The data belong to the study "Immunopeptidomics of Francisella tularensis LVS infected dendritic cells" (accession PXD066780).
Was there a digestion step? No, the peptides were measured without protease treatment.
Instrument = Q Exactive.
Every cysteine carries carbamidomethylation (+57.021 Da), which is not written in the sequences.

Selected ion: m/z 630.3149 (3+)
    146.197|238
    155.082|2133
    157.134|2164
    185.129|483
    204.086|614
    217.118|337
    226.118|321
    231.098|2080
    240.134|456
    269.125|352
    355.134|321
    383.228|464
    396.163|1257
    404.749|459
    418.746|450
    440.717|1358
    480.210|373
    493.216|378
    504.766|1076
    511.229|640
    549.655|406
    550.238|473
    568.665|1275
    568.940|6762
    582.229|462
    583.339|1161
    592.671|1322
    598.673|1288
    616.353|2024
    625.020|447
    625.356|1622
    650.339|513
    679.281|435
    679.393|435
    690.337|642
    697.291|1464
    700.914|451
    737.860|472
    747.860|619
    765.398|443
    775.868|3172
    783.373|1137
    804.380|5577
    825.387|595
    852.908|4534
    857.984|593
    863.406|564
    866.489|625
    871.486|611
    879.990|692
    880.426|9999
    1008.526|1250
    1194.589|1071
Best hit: ALPGGGGGGAGEKPGNRPQPD (90%)
Modified residues: none
Formula: C78H125N27O28
Calculated mass: 1887.9187 Da
Error: +2.2 ppm
Matched intensity: 65%
Neutral mass: 1887.923 Da
Residues the ladder does not order: A1-L2, G8-A10, G11-E12, G15-Q19, P20-D21
Interpreted peaks: 231.098 y(2) | 783.373 y(7) | 880.426 y(8) | 440.717 y(8) 2+ | 1008.526 y(9) | 504.766 y(9) 2+ | 1194.589 y(11) | 690.337 y(14) 2+ | 775.868 y(17) 2+ | 804.380 y(18) 2+ | 852.908 y(19) 2+ | 568.940 y(19) 3+ | 185.129 b(2) | 863.406 b(12)-H2O | 157.134 a(2) | 155.082 int(PG) | 226.118 int(PQ) | 269.125 int(PGN) | 650.339 int(PGNRPQ)